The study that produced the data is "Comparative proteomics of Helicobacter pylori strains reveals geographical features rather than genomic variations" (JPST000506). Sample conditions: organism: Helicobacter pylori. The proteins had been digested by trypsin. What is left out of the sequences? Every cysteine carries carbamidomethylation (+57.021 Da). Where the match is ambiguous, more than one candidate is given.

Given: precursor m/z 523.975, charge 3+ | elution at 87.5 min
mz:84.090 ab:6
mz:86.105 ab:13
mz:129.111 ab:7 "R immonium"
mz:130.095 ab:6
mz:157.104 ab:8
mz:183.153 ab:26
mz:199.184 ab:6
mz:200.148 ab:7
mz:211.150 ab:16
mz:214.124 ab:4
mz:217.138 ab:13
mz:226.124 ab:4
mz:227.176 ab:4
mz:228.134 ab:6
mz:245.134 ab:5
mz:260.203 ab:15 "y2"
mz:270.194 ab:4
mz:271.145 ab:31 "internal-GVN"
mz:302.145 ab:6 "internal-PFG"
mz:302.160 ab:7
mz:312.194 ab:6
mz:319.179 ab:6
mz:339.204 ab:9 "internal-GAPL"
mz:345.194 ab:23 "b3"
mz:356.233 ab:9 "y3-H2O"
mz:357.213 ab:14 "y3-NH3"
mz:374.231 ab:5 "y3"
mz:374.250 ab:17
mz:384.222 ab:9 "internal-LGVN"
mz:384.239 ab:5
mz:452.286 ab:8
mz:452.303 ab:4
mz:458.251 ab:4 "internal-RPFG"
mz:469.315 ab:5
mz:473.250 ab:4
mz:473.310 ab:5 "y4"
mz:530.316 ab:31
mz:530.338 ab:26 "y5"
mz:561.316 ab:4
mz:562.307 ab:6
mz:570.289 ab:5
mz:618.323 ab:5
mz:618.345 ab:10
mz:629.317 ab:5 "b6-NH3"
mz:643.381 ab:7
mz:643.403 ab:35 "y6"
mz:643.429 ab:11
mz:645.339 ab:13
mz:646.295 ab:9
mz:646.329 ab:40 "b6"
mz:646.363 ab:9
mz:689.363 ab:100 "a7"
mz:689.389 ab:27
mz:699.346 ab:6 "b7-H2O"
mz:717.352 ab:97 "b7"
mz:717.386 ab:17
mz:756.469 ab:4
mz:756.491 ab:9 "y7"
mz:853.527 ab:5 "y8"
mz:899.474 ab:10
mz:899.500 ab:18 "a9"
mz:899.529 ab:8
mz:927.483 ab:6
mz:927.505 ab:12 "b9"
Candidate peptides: {"TSRPFGAPLLGVNLK": "99%"}
Mods: none
Calculated monoisotopic mass: 1568.9039 Da
Matched intensity: 57%
Bonds covered: 9 of 14
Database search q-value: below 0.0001
Measured neutral mass: 1568.903 Da